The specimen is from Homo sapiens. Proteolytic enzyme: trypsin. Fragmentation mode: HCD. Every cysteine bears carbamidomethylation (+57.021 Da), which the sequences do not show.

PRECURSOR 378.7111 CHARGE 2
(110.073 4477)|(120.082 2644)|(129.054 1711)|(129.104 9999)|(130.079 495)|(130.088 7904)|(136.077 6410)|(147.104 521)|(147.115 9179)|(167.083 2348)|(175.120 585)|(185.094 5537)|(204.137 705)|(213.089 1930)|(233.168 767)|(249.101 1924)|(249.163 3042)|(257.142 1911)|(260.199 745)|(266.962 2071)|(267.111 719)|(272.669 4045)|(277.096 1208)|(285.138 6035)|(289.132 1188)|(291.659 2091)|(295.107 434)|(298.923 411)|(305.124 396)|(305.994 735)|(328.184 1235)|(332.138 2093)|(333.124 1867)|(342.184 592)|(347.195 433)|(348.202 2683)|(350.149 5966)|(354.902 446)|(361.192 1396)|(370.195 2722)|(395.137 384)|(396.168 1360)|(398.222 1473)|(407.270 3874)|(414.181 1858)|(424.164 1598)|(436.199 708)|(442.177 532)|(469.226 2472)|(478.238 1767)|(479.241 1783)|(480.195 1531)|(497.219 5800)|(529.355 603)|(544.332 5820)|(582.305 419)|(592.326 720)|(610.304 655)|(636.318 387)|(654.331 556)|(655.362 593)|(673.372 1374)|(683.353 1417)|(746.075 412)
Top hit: no peptide assigned